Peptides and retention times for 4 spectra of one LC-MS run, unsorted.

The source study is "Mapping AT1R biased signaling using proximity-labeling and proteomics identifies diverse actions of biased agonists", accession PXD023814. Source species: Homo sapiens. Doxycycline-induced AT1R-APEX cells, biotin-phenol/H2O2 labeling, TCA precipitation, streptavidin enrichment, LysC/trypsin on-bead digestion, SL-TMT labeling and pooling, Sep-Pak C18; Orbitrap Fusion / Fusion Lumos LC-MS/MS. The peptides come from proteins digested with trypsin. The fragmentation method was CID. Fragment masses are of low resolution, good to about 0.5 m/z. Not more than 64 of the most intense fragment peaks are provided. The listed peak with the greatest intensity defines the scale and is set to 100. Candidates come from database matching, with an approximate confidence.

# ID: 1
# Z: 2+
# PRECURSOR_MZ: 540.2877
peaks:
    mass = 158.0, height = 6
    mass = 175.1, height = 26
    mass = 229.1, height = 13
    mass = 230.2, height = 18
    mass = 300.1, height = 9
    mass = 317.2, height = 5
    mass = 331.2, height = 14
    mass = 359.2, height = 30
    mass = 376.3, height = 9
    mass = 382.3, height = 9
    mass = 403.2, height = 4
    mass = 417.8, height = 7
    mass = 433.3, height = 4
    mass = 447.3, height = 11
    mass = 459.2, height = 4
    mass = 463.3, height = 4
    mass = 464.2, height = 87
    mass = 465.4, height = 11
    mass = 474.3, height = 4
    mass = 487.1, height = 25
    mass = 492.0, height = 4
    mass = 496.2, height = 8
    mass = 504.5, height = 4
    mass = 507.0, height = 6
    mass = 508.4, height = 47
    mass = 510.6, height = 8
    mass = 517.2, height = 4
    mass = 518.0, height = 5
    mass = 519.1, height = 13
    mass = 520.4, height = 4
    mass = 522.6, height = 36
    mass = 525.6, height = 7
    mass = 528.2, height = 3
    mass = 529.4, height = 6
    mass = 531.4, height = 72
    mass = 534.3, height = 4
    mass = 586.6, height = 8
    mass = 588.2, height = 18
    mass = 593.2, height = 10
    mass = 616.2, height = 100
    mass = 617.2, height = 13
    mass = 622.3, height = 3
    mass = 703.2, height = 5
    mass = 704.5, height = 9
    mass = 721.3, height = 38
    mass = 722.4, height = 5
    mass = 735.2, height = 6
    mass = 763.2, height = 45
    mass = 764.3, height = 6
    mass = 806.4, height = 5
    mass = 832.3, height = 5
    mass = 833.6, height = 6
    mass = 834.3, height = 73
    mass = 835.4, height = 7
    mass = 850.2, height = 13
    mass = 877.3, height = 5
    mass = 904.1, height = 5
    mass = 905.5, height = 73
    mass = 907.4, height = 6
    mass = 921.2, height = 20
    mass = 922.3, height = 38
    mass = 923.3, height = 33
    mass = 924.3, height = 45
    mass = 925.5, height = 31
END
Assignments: 616.2: b3 | 464.2: y4 | 834.3: b5 | 905.5: b6 | 531.4: prec-H2O++ | 763.2: b4 | 721.3: y6 | 359.2: b1 | 175.1: y1 | 487.1: b2 | 588.2: a3 | 331.2: a1 | 229.1: y2-NH3 | 617.2: b3 iso1 | 593.2: y5 | 300.1: y3-NH3 | 835.4: b5 iso1 | 764.3: b4 iso1 | 158.0: y1-NH3 | 806.4: a5 | 722.4: y6 iso1 | 703.2: y6-H2O | 317.2: y3 | 459.2: a2
Candidate: (tmt)-EQEFAAR (prob. 0.99)
Retention time: 10.9 min

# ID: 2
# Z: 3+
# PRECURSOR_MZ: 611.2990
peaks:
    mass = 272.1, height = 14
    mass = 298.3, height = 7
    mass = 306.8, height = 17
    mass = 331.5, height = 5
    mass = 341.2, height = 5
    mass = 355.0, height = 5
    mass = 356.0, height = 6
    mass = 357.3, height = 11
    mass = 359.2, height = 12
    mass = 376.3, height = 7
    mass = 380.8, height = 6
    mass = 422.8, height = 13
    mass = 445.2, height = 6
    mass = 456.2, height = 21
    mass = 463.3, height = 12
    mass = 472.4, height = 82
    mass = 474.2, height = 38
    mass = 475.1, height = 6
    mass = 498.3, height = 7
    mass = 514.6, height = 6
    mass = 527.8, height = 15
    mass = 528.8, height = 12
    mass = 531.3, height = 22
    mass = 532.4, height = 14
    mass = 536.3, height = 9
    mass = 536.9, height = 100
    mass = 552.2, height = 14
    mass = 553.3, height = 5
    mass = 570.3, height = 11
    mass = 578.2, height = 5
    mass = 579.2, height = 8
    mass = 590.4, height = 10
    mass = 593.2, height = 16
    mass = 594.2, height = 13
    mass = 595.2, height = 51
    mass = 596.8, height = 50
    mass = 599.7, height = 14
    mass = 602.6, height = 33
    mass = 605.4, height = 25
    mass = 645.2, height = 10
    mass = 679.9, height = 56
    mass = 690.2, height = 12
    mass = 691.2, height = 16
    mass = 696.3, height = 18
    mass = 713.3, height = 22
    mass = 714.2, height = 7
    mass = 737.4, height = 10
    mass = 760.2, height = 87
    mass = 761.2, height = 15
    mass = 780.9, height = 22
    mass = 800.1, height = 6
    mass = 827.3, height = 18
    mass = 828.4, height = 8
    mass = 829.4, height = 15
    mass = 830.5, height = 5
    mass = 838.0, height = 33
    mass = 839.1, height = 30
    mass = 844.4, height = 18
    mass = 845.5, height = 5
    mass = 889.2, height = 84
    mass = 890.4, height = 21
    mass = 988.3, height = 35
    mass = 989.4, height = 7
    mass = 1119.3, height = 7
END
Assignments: 536.9: y9++ | 760.2: b5 | 889.2: b6 | 472.4: y8++ | 679.9: y12++ | 595.2: y5-NH3 | 474.2: b2 | 988.3: b7 | 605.4: prec-H2O+++ | 713.3: y6 | 780.9: b12++ | 456.2: b2-H2O | 890.4: b6 iso1 | 844.4: y7 | 696.3: y6-NH3 | 306.8: y5++ | 829.4: b13++ | 761.2: b5 iso1 | 527.8: y9-H2O++ | 272.1: y2 | 422.8: y7++ | 463.3: y8-H2O++ | 359.2: b1 | 357.3: y6++ | 645.2: b4 | 737.4: y13++ | 498.3: y4-NH3 | 1119.3: b8 | 989.4: b7 iso1 | 714.2: y6 iso1 | 475.1: b2 iso1 | 845.5: y7 iso1
Candidate: (tmt)-EDGNDEVMTPSRPR (prob. 0.99)
Retention time: 11.8 min

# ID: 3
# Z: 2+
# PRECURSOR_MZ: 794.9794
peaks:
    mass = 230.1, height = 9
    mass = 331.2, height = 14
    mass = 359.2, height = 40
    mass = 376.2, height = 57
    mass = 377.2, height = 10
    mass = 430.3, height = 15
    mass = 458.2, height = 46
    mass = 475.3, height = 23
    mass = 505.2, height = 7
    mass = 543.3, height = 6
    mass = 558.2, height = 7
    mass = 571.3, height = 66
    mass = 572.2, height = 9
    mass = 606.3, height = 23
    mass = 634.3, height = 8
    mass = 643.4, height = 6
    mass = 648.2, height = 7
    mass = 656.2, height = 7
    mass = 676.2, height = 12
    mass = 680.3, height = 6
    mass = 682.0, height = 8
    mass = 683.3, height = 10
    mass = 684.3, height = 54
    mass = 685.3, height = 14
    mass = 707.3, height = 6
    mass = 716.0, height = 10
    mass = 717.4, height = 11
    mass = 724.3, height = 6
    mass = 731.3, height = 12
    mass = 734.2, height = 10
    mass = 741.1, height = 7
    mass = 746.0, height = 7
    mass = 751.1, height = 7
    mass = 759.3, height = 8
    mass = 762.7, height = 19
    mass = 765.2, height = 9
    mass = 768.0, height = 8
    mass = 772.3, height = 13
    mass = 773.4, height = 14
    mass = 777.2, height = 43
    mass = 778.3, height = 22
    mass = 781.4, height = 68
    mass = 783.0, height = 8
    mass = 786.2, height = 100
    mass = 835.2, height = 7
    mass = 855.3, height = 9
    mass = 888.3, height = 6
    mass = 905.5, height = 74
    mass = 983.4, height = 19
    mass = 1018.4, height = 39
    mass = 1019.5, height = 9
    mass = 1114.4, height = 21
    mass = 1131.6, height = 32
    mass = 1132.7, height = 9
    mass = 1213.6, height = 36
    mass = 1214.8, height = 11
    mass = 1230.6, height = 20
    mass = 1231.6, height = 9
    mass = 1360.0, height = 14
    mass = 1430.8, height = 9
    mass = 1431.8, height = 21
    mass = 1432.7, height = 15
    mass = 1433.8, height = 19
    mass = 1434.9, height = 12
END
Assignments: 786.2: prec-H2O++ | 905.5: y6 | 571.3: b3 | 376.2: y1 | 684.3: b4 | 458.2: b2 | 359.2: b1 | 1018.4: y7 | 1213.6: b9 | 1131.6: y8 | 606.3: y3 | 475.3: y2 | 1114.4: b8 | 1230.6: y9 | 983.4: b7 | 430.3: a2 | 685.3: b4 iso1 | 773.4: y5-H2O | 331.2: a1 | 717.4: y4-NH3 | 734.2: y4 | 377.2: y1 iso1 | 1132.7: y8 iso1 | 1019.5: y7 iso1 | 855.3: b6 | 1231.6: y9 iso1 | 572.2: b3 iso1 | 888.3: y6-NH3 | 543.3: a3
Candidate: (tmt)-EVLINGQMVK(tmt) (prob. 0.99)
Retention time: 47.0 min

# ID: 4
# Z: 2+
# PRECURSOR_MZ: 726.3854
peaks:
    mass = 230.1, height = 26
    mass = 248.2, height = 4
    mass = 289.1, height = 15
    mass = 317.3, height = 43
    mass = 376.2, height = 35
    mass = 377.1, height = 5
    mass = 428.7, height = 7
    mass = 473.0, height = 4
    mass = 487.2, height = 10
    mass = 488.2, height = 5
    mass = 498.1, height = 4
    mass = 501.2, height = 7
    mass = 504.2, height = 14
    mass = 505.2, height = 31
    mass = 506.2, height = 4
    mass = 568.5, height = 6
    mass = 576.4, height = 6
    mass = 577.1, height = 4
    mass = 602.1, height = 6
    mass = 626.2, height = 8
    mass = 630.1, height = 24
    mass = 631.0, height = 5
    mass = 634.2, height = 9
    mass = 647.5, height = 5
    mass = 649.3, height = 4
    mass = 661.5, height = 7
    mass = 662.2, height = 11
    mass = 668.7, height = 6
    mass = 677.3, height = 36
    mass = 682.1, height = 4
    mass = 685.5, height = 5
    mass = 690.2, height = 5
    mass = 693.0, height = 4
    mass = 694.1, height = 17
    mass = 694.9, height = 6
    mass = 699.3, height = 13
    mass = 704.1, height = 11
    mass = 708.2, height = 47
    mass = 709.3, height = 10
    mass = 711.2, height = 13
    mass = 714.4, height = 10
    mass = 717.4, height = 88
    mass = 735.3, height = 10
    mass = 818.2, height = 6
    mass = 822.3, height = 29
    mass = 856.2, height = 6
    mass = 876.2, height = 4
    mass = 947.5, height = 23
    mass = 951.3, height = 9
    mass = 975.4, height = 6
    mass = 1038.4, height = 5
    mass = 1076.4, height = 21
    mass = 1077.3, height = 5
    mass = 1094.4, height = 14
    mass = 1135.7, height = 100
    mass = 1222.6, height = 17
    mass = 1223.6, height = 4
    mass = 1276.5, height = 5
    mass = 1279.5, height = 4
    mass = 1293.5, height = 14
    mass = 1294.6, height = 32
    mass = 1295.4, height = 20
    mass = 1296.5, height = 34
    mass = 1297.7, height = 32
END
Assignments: 1135.7: y8 | 717.4: prec-H2O++ | 317.3: b1 | 376.2: y1 | 505.2: y2 | 822.3: y5 | 630.1: b4 | 947.5: b7 | 1076.4: b8 | 289.1: a1 | 699.3: b5-H2O | 735.3: y4 | 487.2: y2-H2O | 634.2: y3 | 951.3: y6 | 501.2: b3 | 568.5: y8++ | 818.2: b6 | 1038.4: y7 | 1077.3: b8 iso1 | 377.1: y1 iso1 | 631.0: b4 iso1 | 506.2: y2 iso1
Candidate: (tmt)-SPSESTEEK(tmt) (prob. 0.99)
Retention time: 8.8 min